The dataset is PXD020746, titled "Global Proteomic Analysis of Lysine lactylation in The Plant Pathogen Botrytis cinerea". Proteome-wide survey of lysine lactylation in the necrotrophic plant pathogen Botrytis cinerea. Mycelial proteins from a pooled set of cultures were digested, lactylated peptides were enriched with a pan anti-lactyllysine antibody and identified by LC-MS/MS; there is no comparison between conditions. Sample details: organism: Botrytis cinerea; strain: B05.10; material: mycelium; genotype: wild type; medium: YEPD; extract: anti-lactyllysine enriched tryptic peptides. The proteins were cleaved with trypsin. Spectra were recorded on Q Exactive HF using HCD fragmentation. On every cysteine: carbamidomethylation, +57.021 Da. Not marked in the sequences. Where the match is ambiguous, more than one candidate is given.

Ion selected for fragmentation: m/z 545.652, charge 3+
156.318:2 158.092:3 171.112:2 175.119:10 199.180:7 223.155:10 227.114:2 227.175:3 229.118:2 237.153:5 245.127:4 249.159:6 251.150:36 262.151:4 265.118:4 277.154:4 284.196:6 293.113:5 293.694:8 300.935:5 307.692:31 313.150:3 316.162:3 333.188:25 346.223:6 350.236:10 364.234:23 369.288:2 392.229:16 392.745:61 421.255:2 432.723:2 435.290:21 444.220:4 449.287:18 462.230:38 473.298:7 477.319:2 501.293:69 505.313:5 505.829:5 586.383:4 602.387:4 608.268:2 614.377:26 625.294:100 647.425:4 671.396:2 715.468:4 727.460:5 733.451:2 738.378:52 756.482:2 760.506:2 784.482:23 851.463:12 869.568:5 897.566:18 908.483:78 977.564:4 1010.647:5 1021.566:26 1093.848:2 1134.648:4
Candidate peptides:
1. HLIHLLGLLYEASR: near certain, 99%
Matched intensity: 88%; Cleavages seen: 12 of 13; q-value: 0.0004; Precursor neutral mass: 1633.934 Da; Order not fixed by the main ion series: H1-L2
Annotated peaks: 625.294 = y5 | 908.483 = y8 | 501.293 = b4 | 392.745 = b7++ | 738.378 = y6 | 462.230 = y4 | 251.150 = b2 | 307.692 = b5++ | 614.377 = b5 | 1021.566 = y9 | 333.188 = y3 | 364.234 = b3 | 784.482 = b7 | 449.287 = b8++ | 897.566 = b8 | 851.463 = y7 | 223.155 = a2 | 175.119 = y1 | 199.180 = internal LI-CO | 473.298 = a4 | 284.196 = internal LLG | 249.159 = internal LY-CO | 346.223 = b3-H2O | 727.460 = b6 | 505.829 = b9++ | 1010.647 = b9 | 869.568 = a8 | 293.113 = internal YE | 586.383 = a5 | 245.127 = y2-NH3 | 444.220 = y4-H2O | 262.151 = y2 | 277.154 = internal LY | 265.118 = internal YE-CO | 1134.648 = y10 | 227.175 = internal LI | 316.162 = y3-NH3 | 158.092 = y1-NH3 | 313.150 = y5++ | 608.268 = y5-NH3 | 421.255 = internal HLLG | 477.319 = internal LIHL | 171.112 = internal LG